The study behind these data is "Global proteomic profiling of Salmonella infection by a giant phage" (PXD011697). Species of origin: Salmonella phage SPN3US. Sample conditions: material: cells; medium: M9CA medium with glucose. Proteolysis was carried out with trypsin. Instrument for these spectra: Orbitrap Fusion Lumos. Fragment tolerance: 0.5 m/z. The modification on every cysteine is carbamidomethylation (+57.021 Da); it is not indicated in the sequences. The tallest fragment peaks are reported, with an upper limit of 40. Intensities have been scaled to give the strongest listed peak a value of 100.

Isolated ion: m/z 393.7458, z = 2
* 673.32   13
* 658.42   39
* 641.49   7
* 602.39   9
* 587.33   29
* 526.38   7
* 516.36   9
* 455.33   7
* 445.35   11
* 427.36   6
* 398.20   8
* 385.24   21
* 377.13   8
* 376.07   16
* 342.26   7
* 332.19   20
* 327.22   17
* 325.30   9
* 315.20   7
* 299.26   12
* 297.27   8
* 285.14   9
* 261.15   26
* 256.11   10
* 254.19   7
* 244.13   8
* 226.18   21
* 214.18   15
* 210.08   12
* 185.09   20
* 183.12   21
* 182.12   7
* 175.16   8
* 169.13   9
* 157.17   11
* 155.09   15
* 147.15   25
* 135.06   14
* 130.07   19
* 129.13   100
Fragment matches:
y1 +K	147.15
y2 +N	261.15
y3 +A	332.19
y4 +L	445.35
y5 +A	516.36
y6 +A	587.33
y7 +A	658.42
b4	342.26
b5 +L	455.33
b6 +A	526.38
y1-18	129.13
y2-17	244.13
y3-17	315.20
y7-17	641.49
b2-18	182.12
b2-17	183.12
b3-17	254.19
b4-17	325.30
Proposed peptides: {"KAAALANK": "99%"}
Modifications: none
Molecular formula: C34H63N11O10
Calculated monoisotopic mass: 785.4759 Da
Matched intensity: 55%
Bond coverage: 7 of 7
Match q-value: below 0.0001